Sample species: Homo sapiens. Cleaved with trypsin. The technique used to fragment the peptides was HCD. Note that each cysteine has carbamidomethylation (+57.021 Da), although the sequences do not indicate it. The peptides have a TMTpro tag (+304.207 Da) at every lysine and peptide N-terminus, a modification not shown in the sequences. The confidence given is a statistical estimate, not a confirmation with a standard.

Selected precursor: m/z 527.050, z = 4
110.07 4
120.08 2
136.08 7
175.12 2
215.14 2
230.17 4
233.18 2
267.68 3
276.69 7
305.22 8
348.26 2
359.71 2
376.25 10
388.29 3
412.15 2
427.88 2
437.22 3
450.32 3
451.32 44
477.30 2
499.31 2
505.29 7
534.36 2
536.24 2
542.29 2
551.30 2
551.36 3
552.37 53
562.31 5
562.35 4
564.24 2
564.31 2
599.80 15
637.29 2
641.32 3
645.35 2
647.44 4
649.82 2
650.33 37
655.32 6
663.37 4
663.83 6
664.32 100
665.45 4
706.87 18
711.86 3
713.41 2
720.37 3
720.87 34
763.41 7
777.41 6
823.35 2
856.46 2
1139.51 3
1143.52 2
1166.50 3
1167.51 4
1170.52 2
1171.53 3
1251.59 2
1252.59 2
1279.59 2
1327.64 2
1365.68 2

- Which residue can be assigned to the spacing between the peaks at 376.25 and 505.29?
  The separation is 129.04, consistent with glutamate (E) at residue mass 129.04.

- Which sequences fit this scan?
  AEGTTYRDELLTK 99%

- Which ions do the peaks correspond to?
  664.32: b9++
552.37: y2
451.32: y1
720.87: b10++
599.80: b8++
376.25: b1
305.22: intact tag
505.29: b2
276.69: y2++
136.08: imm(Y)
655.32: b9-H2O++
777.41: b11++
665.45: y3
663.37: b4
647.44: y3-H2O
267.68: y2-H2O++
711.86: b10-H2O++
534.36: y2-H2O
477.30: a2
348.26: a1
536.24: internal TYRD
542.29: b7++
215.14: internal LT
564.24: internal YRDE
645.35: b4-H2O
856.46: y12-H2O++
1327.64: b9

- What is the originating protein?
  AP-3 complex subunit delta-1 (AP3D1, O14617), residues 387 to 399.

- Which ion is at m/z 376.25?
  The ion observed at m/z 376.25 is b1. It represents the first residue (A), charge 1+.

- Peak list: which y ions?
  y1, y2 and y3.